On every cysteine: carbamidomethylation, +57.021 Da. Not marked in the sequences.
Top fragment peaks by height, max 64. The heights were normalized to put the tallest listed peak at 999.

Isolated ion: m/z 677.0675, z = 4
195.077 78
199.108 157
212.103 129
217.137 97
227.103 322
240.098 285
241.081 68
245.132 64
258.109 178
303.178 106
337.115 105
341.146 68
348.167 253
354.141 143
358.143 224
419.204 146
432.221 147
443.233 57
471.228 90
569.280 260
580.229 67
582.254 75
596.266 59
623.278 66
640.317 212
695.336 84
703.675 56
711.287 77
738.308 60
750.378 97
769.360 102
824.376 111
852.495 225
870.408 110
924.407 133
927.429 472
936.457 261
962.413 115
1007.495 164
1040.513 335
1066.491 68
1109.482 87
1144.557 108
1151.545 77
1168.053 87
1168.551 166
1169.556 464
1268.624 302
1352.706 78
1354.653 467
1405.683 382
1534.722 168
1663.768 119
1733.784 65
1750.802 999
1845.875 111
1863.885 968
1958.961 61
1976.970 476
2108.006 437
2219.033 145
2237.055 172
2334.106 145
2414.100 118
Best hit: EQNPEMIISEEHVELGTEAHEAGR
Conf.: firm
Modified residues: none
Chemical formula: C112H177N33O43S
Monoisotopic mass: 2704.2399 Da
Explained intensity: 71%
Cleavages seen: 20 of 23
Taxon: Streptomyces rimosus
Precursor neutral mass: 2704.241 Da
Stretches of unproven order: E1-Q2, A22-R24
Peak identities: 303.178 is y3, 432.221 is y4, 569.280 is y5, 640.317 is y6, 769.360 is y7, 870.408 is y8, 927.429 is y9, 1040.513 is y10, 1169.556 is y11, 1268.624 is y12, 1405.683 is y13, 1534.722 is y14, 1663.768 is y15, 1750.802 is y16, 1863.885 is y17, 1976.970 is y18, 2108.006 is y19, 2237.055 is y20, 2334.106 is y21, 258.109 is b2, 1151.545 is y11-H2O, 1733.784 is y16-NH3, 1845.875 is y17-H2O, 1958.961 is y18-H2O, 2219.033 is y20-H2O, 240.098 is b2-H2O, 241.081 is b2-NH3, 354.141 is b3-H2O, 199.108 is int PE-CO, 212.103 is int NP, 217.137 is int MI-CO, 227.103 is int PE, 245.132 is int MI, 341.146 is int NPE, 358.143 is int PEM, 471.228 is int PEMI

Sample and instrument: The sample under study is from Streptomyces rimosus subsp. rimosus. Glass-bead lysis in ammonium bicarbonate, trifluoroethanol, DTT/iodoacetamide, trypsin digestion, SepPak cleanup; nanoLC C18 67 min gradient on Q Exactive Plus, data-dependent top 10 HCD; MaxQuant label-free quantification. Sample conditions: material: cells. Proteins were subjected to digestion with trypsin. Multiply charged fragments may be listed at their singly charged m/z, since the data were charge-deconvoluted.